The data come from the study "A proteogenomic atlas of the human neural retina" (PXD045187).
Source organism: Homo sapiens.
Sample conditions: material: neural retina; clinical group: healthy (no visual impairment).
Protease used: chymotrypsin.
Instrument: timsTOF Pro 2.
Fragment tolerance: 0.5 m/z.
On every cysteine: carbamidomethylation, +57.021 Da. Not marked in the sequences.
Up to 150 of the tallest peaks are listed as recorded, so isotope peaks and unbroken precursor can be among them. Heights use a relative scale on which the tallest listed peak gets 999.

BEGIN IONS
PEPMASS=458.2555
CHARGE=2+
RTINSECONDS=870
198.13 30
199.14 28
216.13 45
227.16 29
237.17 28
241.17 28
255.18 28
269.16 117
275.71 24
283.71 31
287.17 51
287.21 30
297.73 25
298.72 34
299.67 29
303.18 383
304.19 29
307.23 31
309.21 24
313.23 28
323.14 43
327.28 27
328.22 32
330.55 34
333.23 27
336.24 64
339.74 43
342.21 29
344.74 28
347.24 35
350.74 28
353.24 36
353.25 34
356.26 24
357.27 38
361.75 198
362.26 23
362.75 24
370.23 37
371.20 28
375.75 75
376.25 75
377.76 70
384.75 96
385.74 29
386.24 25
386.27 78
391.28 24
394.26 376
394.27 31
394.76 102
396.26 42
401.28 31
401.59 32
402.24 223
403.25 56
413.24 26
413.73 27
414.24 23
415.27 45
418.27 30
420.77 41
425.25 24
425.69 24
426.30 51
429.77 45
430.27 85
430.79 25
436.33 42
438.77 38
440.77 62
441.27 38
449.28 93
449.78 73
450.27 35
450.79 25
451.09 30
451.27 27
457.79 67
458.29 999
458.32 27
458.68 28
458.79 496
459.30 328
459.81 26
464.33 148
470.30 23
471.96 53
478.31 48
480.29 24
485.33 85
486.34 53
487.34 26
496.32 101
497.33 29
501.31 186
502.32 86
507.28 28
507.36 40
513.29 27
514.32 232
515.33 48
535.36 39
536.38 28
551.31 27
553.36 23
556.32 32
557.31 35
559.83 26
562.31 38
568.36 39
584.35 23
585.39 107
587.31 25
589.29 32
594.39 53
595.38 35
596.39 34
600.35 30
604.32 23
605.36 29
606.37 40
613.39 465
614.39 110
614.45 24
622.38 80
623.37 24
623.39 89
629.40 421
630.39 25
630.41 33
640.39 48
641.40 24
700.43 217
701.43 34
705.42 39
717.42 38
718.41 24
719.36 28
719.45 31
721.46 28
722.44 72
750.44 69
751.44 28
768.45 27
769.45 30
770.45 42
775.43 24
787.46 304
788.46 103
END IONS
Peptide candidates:
- GASAKVVHF 0.99
Elemental formula: C42H66N12O11
Intensity explained: 37%
Bonds covered: 8 of 8
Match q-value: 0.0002
Taxon: Homo sapiens
Fragment assignments:
| m/z | ion |
|---|---|
| 198.13 | b3-H2O |
| 216.13 | b3 |
| 269.16 | b4-H2O |
| 287.17 | b4 |
| 303.18 | y2 |
| 394.26 | y7²⁺ |
| 402.24 | y3 |
| 403.25 | y3 isotope |
| 415.27 | b5 |
| 429.77 | y8²⁺ |
| 449.28 | parent-H2O²⁺ |
| 496.32 | b6-H2O |
| 501.31 | y4 |
| 514.32 | b6 |
| 515.33 | b6 isotope |
| 613.39 | b7 |
| 614.39 | b7 isotope |
| 629.40 | y5 |
| 630.39 | y5 isotope |
| 700.43 | y6 |
| 701.43 | y6 isotope |
| 750.44 | b8 |
| 751.44 | b8 isotope |
| 769.45 | y7-H2O |
| 770.45 | y7-NH3 |
| 787.46 | y7 |
| 788.46 | y7 isotope |